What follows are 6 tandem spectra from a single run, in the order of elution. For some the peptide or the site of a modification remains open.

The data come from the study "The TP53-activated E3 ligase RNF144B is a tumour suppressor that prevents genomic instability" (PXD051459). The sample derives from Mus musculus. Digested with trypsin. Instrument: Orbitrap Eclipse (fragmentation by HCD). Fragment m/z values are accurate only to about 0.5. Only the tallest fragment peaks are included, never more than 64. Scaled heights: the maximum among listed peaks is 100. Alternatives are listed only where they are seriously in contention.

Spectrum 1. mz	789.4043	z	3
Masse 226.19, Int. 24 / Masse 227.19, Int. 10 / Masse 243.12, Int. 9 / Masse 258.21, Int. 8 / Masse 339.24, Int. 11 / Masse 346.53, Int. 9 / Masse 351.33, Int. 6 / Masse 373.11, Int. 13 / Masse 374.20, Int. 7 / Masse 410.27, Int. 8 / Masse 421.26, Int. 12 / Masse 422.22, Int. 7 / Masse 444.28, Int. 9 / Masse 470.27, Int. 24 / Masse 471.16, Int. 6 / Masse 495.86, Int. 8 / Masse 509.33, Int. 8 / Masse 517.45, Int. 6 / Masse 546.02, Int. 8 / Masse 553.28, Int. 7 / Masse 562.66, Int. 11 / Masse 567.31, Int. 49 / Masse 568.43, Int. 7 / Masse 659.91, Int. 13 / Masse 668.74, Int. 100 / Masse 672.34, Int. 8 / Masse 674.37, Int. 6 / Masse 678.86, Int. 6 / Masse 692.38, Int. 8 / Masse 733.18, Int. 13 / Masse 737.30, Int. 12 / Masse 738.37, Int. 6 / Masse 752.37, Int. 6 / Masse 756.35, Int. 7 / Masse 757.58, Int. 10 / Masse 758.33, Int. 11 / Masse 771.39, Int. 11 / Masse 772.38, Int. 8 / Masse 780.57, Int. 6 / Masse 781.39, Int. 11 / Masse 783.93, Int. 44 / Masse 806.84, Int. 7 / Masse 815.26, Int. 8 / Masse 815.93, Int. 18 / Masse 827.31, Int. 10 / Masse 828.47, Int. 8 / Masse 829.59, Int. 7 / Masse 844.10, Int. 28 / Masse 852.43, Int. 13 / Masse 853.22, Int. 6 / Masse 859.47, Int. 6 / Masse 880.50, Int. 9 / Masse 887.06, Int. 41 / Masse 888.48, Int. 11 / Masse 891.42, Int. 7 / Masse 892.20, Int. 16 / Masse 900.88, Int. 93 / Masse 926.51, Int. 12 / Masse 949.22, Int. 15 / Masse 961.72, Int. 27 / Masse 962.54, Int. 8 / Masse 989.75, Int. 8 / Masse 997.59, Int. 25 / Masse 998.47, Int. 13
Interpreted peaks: [(373.11, "y_3"), (444.28, "b_7(2+)"), (470.27, "y_4"), (471.16, "y_4 M+1"), (567.31, "y_5"), (568.43, "y_5 M+1"), (674.37, "b_5"), (737.30, "y_7"), (738.37, "y_7 M+1"), (758.33, "b_13(2+)"), (771.39, "b_6-NH3"), (815.26, "b_14(2+)"), (844.10, "b_15(2+)"), (852.43, "y_8"), (859.47, "a_7"), (891.42, "b_16-H2O(2+)"), (900.88, "b_16(2+)"), (949.22, "b_17(2+)"), (997.59, "b_18(2+)")]
Possible identities:
  RFIQENVFSAANHN(+0.98)GLPPPEK: high, 95%
Precursor error: +4.0 ppm
Backbone bonds with an ion: 8 of 20
Species: Mus musculus
Precursor neutral mass: 2365.191 Da
Stretches of unproven order: R1-E5, N6-V7, F8-H13, P19-K21

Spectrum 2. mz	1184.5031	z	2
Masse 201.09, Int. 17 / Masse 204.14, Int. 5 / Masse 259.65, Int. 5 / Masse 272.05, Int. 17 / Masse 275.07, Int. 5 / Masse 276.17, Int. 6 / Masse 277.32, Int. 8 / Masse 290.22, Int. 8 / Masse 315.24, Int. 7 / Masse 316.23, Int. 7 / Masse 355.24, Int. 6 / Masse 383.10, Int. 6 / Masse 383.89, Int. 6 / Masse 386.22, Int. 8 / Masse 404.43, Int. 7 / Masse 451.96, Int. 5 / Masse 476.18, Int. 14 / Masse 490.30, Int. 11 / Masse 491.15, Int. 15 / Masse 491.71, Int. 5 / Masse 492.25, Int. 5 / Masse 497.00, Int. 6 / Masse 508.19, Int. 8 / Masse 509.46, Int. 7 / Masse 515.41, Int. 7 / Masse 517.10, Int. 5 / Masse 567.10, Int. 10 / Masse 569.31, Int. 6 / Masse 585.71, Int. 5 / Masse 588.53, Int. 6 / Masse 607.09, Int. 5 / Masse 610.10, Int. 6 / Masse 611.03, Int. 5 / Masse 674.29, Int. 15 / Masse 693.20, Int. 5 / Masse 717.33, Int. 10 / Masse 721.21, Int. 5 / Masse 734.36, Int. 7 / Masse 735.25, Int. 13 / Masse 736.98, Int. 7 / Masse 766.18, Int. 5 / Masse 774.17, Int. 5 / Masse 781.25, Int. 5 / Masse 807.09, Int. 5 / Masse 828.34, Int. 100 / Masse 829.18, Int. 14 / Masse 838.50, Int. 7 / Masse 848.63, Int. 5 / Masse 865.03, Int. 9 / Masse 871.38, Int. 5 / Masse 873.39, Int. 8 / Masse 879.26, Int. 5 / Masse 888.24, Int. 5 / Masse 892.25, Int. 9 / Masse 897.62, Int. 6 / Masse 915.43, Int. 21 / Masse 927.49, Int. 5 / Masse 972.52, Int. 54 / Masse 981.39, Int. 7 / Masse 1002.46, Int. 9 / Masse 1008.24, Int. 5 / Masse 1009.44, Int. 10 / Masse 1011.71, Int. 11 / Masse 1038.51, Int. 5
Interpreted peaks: [(201.09, "b_2"), (272.05, "b_3"), (290.22, "y_2"), (383.10, "b_4-H2O"), (476.18, "y_3"), (515.41, "b_5"), (674.29, "y_5"), (717.33, "b_7"), (774.17, "b_8"), (828.34, "y_7"), (829.18, "y_7 M+1"), (873.39, "b_9"), (915.43, "y_8"), (972.52, "y_9"), (1002.46, "b_10")]
Possible identities:
  AEAENN(+0.98)SGVESSGYGSPGPTWDR: moderate, 75%
  AEAEN(+0.98)NSGVESSGYGSPGPTWDR: very low, 20%
Localization is not certain.
Precursor neutral mass: 2366.992 Da

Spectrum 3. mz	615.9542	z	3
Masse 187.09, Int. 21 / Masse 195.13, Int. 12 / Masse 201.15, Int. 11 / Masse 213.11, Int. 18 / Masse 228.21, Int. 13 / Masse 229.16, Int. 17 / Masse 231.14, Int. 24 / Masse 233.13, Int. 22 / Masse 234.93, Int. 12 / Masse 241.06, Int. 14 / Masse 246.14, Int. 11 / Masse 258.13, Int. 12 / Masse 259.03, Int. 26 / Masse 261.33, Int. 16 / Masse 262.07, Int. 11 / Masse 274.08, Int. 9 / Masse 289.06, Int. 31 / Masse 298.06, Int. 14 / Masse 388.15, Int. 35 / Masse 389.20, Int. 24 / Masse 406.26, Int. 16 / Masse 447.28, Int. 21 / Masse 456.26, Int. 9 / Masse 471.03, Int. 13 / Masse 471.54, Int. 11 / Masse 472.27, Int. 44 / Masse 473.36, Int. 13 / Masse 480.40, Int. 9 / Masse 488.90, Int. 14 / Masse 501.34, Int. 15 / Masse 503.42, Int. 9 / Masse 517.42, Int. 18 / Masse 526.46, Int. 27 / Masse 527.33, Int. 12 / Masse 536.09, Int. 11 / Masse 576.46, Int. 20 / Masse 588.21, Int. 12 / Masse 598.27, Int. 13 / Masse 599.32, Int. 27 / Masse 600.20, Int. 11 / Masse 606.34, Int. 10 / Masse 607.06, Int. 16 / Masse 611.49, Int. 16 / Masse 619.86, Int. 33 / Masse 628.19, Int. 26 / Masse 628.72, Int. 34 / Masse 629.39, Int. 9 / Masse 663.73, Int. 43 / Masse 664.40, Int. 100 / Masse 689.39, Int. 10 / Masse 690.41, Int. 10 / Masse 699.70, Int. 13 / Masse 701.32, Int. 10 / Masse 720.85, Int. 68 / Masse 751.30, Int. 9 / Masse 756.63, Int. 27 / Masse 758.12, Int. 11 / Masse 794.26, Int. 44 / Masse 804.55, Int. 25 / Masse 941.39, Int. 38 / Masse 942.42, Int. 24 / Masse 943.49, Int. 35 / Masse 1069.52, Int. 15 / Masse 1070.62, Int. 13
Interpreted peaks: [(231.14, "a_2"), (241.06, "b_2-H2O"), (259.03, "b_2"), (262.07, "y_2"), (289.06, "y_5(2+)"), (388.15, "b_3-H2O"), (406.26, "b_3"), (447.28, "y_4"), (471.54, "y_8(2+)"), (501.34, "b_4-H2O"), (576.46, "y_5"), (628.72, "y_10(2+)"), (663.73, "y_11(2+)"), (689.39, "y_6"), (794.26, "y_13(2+)"), (804.55, "y_7"), (941.39, "y_8"), (942.42, "y_8 M+1"), (1069.52, "y_9")]
Possible identities:
  EEFLAWQHDLEANDK picked at isotope +1: very high, 99%
Backbone bonds with an ion: 11 of 14
Species: Mus musculus
Precursor neutral mass: 1844.841 Da (M+1 peak)
Stretches of unproven order: A12-N13, D14-K15

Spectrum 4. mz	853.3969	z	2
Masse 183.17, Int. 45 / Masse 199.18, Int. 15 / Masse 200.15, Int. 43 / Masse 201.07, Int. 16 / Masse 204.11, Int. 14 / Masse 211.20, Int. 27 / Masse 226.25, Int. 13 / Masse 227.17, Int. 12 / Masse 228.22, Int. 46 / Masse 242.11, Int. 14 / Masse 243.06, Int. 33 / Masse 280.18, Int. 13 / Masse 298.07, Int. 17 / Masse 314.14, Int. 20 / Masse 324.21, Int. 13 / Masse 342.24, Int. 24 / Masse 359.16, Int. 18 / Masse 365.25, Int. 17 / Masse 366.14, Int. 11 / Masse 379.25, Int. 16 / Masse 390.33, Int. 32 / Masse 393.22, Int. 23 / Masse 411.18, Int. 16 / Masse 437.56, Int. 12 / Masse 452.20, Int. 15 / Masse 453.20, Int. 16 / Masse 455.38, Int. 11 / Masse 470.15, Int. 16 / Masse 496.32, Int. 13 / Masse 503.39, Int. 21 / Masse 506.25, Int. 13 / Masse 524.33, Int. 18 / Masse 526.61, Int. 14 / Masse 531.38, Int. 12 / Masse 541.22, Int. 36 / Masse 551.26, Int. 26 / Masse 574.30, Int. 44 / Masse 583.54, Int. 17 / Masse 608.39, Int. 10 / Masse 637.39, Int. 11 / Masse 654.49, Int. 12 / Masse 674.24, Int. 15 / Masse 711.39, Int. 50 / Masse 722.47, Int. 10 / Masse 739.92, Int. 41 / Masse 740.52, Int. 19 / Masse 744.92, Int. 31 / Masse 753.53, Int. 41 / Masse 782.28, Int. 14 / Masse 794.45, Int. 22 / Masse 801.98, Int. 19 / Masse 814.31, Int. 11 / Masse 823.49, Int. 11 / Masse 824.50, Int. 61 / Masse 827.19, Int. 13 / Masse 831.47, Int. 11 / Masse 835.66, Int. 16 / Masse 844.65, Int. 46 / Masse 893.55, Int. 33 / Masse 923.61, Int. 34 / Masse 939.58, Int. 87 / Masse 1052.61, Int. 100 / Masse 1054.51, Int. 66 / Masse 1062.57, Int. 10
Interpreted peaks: [(183.17, "b_2-H2O"), (280.18, "b_3-H2O"), (298.07, "b_3"), (379.25, "y_3"), (393.22, "b_4-H2O"), (411.18, "b_4"), (496.32, "a_5"), (506.25, "b_5-H2O"), (524.33, "b_5"), (551.26, "y_5"), (753.53, "y_13(2+)"), (794.45, "y_7"), (844.65, "prec-H2O(2+)"), (923.61, "y_8"), (1054.51, "y_9")]
Possible identities:
  EAPILQMEQN(+0.98)GDFGR: high, 95%
Precursor error: +0.9 ppm
Backbone bonds with an ion: 9 of 14
Species: Mus musculus
Precursor neutral mass: 1704.779 Da
Stretches of unproven order: E1-A2, Q9-N10, G11-D12, F13-R15

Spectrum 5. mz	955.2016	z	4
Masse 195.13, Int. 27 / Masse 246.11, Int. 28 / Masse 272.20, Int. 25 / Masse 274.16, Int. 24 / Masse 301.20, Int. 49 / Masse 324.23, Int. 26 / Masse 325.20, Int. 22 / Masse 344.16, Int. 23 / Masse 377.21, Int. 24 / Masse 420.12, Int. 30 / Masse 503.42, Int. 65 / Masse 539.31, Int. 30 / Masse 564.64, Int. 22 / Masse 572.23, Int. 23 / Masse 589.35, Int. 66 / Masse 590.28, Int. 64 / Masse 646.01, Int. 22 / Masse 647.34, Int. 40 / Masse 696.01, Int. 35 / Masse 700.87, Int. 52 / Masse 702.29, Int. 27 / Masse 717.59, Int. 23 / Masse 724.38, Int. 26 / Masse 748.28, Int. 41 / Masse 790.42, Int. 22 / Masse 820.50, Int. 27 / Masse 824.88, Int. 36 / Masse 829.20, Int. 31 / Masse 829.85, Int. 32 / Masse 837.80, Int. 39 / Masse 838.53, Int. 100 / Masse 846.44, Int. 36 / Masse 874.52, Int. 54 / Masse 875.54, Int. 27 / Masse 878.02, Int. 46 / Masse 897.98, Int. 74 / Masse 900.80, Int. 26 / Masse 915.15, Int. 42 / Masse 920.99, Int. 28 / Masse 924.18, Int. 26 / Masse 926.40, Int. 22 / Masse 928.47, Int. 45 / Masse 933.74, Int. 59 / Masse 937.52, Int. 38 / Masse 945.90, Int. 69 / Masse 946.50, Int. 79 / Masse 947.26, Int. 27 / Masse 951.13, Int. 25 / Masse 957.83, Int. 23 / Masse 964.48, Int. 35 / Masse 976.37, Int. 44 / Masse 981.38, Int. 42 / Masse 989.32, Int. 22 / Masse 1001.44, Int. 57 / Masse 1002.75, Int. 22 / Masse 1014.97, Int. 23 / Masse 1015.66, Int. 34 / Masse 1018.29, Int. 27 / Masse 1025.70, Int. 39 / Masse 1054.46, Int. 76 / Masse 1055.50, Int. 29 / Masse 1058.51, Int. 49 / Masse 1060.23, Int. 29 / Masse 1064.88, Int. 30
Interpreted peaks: [(195.13, "b_2"), (301.20, "y_3"), (324.23, "b_3"), (820.50, "b_7-H2O"), (838.53, "b_7"), (924.18, "y_16(2+)"), (981.38, "y_17(2+)"), (1001.44, "b_8"), (1054.46, "y_18(2+)"), (1058.51, "b_9")]
Possible identities:
  GHETYSYYGPLNLLTFNVGYHNEHHDFPNVPGK picked at isotope +1: high, 90%
Backbone bonds with an ion: 9 of 32
Species: Mus musculus
Precursor neutral mass: 3816.777 Da (M+1 peak)
Stretches of unproven order: G1-H2, T4-Y7, P10-T15, V18-V30, P31-K33

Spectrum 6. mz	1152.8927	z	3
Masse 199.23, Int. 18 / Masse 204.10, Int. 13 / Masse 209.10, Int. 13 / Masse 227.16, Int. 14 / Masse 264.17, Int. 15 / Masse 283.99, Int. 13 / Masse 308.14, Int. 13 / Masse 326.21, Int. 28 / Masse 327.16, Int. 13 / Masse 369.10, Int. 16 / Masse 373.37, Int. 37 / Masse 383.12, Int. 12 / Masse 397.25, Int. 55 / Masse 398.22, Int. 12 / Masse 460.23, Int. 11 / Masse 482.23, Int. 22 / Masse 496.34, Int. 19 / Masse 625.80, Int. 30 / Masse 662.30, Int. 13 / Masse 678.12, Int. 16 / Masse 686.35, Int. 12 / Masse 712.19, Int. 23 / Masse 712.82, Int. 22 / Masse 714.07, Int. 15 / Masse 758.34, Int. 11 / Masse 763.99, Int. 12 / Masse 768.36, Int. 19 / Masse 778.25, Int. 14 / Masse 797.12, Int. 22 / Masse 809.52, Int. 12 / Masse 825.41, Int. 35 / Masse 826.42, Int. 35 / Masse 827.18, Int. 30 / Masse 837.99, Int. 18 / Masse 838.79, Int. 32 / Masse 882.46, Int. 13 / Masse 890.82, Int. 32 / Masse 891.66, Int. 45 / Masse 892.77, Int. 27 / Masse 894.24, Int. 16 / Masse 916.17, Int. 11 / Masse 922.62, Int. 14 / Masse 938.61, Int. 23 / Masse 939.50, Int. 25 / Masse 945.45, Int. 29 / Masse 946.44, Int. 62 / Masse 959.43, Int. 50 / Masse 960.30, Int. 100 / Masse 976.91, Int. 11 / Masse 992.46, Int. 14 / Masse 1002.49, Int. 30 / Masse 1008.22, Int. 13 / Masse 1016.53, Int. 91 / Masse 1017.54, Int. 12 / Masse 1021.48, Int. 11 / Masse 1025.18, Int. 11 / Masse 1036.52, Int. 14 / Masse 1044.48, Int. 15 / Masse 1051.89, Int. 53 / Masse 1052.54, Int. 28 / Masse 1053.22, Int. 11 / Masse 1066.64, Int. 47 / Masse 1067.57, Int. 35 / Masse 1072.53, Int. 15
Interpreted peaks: [(199.23, "b_4(2+)"), (308.14, "b_3-H2O"), (326.21, "b_3"), (397.25, "b_4"), (398.22, "b_4 M+1"), (482.23, "y_3"), (496.34, "b_5"), (809.52, "b_8"), (825.41, "y_6"), (826.42, "b_15(2+)"), (890.82, "b_16(2+)"), (938.61, "y_7"), (959.43, "b_17(2+)"), (1051.89, "b_19(2+)"), (1067.57, "y_8")]
Possible identities:
  STHAVELAC(+57.02)RDPSQVEHLASSLQ(+0.98)LITEC(+57.02)FR picked at isotope +1: moderate, 65%
  STHAVELAC(+57.02)RDPSQ(+0.98)VEHLASSLQLITEC(+57.02)FR picked at isotope +1: very low, 15%
  STHAVELAC(+57.02)RDPSQVEHLASSLQLITEC(+57.02)FR picked at isotope +2: very low, 10%
Either deamidation, or the instrument picked a heavier isotope.
Species: Mus musculus
Precursor neutral mass: 3455.656 Da (M+1 peak)